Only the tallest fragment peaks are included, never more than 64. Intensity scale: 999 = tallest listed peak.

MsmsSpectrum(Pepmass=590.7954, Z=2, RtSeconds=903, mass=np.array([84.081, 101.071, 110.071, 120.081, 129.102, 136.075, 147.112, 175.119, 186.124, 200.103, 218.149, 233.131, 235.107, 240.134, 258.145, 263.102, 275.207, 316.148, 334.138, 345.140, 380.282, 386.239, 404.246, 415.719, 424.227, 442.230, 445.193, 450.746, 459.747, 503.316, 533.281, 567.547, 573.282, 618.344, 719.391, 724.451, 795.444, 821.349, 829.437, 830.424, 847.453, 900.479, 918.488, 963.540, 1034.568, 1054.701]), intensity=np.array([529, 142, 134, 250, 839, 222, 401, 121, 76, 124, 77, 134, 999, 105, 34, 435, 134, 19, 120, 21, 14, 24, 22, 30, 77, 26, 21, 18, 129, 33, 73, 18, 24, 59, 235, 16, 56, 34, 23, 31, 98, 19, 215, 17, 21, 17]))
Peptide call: DFAQTDVEKK (confidence 99%)
Modified residues: none | Elemental formula: C51H81N13O19 | Mass error: -0.8 ppm | Share of listed intensity explained: 84% | Bonds covered: 9 of 9 | Protein: SCGB2A2 protein (SCGB2A2, A6QPK0) | Position in protein: 49-58 | Neutral mass: 1179.576 Da
Assignments:
84.08	immonium K-NH3
101.07	immonium Q
120.08	immonium F
129.10	y1-H2O
147.11	y1
200.10	int(AQ)
235.11	a2
240.13	int(EK-H2O)
258.15	int(EK)
263.10	b2
275.21	y2
316.15	int(TDV)
334.14	b3
345.14	int(QTD)
386.24	y3-H2O
404.25	y3
415.72	y7-NH3++
424.23	y7++
445.19	int(TDVE)
450.75	y8-H2O++
459.75	y8++
503.32	y4
533.28	y9++
618.34	y5
719.39	y6
829.44	y7-H2O
830.42	y7-NH3
847.45	y7
900.48	y8-H2O
918.49	y8

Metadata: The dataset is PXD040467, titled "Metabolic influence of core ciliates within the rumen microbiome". Origin (species): Bos taurus. The digestion used trypsin. Data were collected on Q Exactive HF.